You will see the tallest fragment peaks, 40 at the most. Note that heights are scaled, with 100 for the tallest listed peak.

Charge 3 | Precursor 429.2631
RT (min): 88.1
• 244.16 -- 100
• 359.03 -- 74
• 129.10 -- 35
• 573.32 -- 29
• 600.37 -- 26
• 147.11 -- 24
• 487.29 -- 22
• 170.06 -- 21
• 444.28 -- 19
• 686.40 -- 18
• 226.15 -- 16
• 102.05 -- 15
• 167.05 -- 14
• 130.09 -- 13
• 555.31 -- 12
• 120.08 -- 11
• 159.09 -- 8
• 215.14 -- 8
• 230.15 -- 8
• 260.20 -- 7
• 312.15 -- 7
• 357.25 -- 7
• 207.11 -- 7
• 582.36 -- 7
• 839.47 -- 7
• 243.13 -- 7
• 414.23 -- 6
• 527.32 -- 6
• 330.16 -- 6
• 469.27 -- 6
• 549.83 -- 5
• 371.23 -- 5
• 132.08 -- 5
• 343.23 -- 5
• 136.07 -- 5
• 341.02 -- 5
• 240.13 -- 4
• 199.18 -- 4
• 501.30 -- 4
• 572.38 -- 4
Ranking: {"TKVSALLESLPK": "99%"}
Mods: none
Bonds covered: 8 of 11
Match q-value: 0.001
Precursor neutral mass: 1284.767 Da
Residues the ladder does not order: T1-K2, V3-A5
Ions assigned: 102.05 imm E, 129.10 y1-18, 130.09 y1-17, 147.11 y1, 215.14 internal LE-28, 226.15 y2-18, 230.15 b2, 243.13 internal LE, 244.16 y2, 312.15 internal LES-18, 330.16 internal LES, 357.25 y3, 371.23 internal VSAL, 444.28 y4, 469.27 b5-18, 487.29 b5, 555.31 y5-18, 572.38 a6, 573.32 y5, 582.36 b6-18, 600.37 b6, 686.40 y6

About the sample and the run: Sample details: organism: Homo sapiens; material: dental calculus (archaeological). Proteolytic enzyme: trypsin. Measured on Q Exactive Plus (HCD).